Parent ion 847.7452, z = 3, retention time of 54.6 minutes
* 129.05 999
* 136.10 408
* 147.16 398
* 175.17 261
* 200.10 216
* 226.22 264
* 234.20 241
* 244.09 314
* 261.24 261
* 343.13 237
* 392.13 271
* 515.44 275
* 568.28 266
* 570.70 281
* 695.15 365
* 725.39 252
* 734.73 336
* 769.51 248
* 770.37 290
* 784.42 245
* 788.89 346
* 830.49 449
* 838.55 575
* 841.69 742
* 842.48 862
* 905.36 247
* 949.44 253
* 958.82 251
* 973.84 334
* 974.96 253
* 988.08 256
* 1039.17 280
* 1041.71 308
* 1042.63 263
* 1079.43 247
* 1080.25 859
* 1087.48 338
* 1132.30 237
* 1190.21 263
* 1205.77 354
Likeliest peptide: QAGADALSHAVAEYQHQATTVMNK
Assignment confidence: 0.90
Mods: none; Precursor error: +2.4 ppm; Explained intensity: 32%; Cleavages seen: 6 of 23; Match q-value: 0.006; Measured neutral mass: 2540.214 Da
Assigned peaks:
129.05: y1-H2O or b3++
841.69: prec-H2O+++
136.10: imm Y
147.16: y1
515.44: y9++
392.13: y3
261.24: y2
949.44: y17-NH3++ or y17-H2O++
725.39: y12++
905.36: b10-NH3 or y16-H2O++
1132.30: b22-H2O++
200.10: b2

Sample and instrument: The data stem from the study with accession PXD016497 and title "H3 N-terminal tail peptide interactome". Sample species: Xenopus laevis. Conditions of this sample: material: egg extract; extract: biotinylated H3.3 N-terminal tail peptide pull-down, streptavidin beads. Digestion was done with trypsin. The instrument was Orbitrap Fusion, and the fragmentation method was HCD. Fragment masses are of low resolution, good to about 0.5 m/z.